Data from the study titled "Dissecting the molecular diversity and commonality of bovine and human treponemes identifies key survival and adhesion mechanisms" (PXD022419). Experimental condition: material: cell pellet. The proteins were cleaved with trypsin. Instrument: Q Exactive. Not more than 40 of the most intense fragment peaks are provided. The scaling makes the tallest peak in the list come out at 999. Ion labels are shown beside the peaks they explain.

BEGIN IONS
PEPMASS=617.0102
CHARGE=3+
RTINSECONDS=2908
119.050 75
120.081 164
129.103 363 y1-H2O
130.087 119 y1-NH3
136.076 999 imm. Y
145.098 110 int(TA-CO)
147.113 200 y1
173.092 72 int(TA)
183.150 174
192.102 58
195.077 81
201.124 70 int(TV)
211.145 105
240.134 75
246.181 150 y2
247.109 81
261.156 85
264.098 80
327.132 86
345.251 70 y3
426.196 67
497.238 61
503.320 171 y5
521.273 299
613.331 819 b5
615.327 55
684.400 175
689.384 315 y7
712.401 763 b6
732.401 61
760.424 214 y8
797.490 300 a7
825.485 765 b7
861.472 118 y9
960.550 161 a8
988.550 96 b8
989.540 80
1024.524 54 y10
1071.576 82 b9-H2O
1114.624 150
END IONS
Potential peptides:
- ILRDDVLYTAADGTVVK: very high
Mods: none
Molecular formula: C82H137N21O27
Precursor error: +5.1 ppm
Explained intensity: 75%
Bonds covered: 10 of 16
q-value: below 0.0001
Observed mass: 1848.009 Da
Residues the ladder does not order: I1-D5, A11-D12, G13-T14